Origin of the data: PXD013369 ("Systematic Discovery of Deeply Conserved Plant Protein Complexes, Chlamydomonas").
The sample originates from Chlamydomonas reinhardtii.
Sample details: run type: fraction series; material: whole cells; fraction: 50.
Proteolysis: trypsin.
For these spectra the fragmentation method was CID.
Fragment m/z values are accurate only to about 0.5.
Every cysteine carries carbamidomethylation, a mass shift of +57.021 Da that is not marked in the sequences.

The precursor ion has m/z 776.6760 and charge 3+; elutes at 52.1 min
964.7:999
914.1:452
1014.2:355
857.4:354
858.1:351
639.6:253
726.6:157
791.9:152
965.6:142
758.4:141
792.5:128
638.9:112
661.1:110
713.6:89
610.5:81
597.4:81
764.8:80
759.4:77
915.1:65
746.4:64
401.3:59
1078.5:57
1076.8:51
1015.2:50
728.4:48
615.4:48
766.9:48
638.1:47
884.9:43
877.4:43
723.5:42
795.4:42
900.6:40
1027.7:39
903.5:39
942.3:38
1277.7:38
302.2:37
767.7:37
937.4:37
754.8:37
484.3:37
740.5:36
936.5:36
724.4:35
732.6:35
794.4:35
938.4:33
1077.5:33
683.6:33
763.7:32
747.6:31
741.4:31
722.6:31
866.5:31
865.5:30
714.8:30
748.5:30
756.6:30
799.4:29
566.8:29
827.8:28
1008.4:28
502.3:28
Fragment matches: y8 (903.5), y11^2 (566.8), y12^2 (610.5), y13^2 (661.1), y14^2 (726.6), y15^2 (791.9), y16^2 (857.4), y17^2 (914.1), y18^2 (964.7), y19^2 (1014.2), y20^2 (1078.5), b4 (401.3), b5 (502.3), b6 (615.4), b7 (746.4), b8 (877.4), b9 (1008.4), b5-18 (484.3), b6-18 (597.4), b14^2 or y20-18^3 (713.6), b7 isotope (747.6)
Call: N(deam)GEVTLMMMTSGGDEADLRDGK - almost certain, 98%
Chemical formula: C92H154N26O38S3; Theoretical neutral mass: 2327.0079 Da; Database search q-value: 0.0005; From protein: Carbamoyl phosphate synthase arginine-specific large chain, chloroplastic (CHLRE_08g358580v5, A0A2K3DGA4); Residues: 1099-1120; Organism: Chlamydomonas reinhardtii; Observed mass: 2327.006 Da